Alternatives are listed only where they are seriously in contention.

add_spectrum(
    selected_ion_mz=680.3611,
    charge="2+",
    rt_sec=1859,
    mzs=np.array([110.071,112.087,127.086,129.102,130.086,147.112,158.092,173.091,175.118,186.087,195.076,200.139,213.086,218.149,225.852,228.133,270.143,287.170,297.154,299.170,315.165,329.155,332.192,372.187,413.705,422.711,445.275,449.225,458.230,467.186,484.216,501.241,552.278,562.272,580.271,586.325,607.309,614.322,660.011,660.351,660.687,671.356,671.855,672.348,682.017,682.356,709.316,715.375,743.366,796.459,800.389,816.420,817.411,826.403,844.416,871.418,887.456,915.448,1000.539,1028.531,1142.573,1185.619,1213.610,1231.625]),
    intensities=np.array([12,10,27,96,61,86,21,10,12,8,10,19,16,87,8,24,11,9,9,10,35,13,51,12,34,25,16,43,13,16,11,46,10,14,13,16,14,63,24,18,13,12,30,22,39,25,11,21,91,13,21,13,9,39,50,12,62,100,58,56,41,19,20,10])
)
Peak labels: [(147.112, "y1"), (218.149, "y2"), (332.192, "y3"), (445.275, "y4"), (329.155, "b2"), (501.241, "b4"), (614.322, "b5"), (743.366, "b6"), (372.187, "b6^2"), (844.416, "b7"), (422.711, "b7^2"), (915.448, "b8"), (458.230, "b8^2"), (1028.531, "b9"), (1142.573, "b10"), (1213.610, "b11"), (607.309, "b11^2"), (129.102, "y1-H2O"), (130.086, "y1-NH3"), (200.139, "y2-H2O"), (315.165, "y3-NH3"), (484.216, "b4-NH3"), (826.403, "b7-H2O"), (413.705, "b7-H2O^2"), (449.225, "b8-H2O^2"), (586.325, "a5"), (715.375, "a6"), (816.420, "a7"), (887.456, "a8"), (1000.539, "a9"), (1185.619, "a11"), (671.356, "parent-H2O^2"), (671.855, "parent-NH3^2"), (158.092, "int. NA-CO"), (173.091, "int. TA"), (186.087, "int. NA"), (228.133, "int. LN"), (299.170, "int. ALN"), (112.087, "imm(R-NH3)")]
Potential peptides:
1) RD[Carbamidomethyl]TALETALNAK, speculative, 35%
2) [Carbamidomethyl]-RDTALETALNAK, speculative, 30%
3) anything else, speculative, 35%
Neutral mass: 1358.708 Da

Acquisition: Organism of origin: Homo sapiens. The sample: strain: Expi293F; material: purified recombinant PBAF complex bound to acetylated nucleosome; treatment: DSS cross-linking with ADP-BeF3. Protease for the digest: trypsin. Peptides were fragmented with HCD and the spectra were recorded on Q Exactive.